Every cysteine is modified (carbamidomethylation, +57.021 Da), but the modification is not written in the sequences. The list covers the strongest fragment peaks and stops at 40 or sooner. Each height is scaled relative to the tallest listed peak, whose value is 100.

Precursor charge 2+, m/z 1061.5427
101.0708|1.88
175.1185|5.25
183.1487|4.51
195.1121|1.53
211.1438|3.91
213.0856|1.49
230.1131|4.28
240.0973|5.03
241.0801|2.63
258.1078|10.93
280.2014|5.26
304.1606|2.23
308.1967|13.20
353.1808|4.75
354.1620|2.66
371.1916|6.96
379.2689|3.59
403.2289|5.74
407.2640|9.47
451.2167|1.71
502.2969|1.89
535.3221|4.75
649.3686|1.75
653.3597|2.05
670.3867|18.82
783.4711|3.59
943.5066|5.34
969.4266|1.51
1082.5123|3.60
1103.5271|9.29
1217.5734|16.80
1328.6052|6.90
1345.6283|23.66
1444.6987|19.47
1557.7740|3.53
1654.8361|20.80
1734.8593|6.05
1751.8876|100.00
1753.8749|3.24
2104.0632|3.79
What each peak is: y1 +R at 175.1185, y2 +E at 304.1606, y3 +V at 403.2289, y4 +V at 502.2969, y6 +PA at 670.3867, y7 +L at 783.4711, y8 +C at 943.5066, y9 +C at 1103.5271, y10 +N at 1217.5734, y11 +Q at 1345.6283, y12 +V at 1444.6987, y13 +I at 1557.7740, y14 +P at 1654.8361, y15 +P at 1751.8876, b2 +QE at 258.1078, b3 +L at 371.1916, y6-NH3 at 653.3597, y11-NH3 at 1328.6052, y15-NH3 at 1734.8593, b2-H2O at 240.0973, b2-NH3 at 241.0801, b3-H2O at 353.1808, b3-NH3 at 354.1620, b4-NH3 at 451.2167, a1 at 101.0708, a2 at 230.1131, int(LP-CO) at 183.1487, int(PP) at 195.1121, int(LP) at 211.1438, int(LPP) at 308.1967, int(PPIV) at 407.2640, int(PPIVQ) at 535.3221, int(PPIVQN) at 649.3686
Best match: QELPPIVQNCCLPAVVER
Posterior probability: 99%
Next best: none in contention
Modified residues: only the fixed ones; Formula: C91H152N26O28S2; Intensity explained: 94%; Bonds covered: 15 of 17; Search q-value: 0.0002; Measured neutral mass: 2121.071 Da; Stretches of unproven order: Q1-E2, P13-A14

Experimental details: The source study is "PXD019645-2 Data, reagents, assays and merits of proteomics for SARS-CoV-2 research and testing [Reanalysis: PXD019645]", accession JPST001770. The protein sample was treated with trypsin for digestion. The spectra were recorded on Orbitrap Fusion Lumos.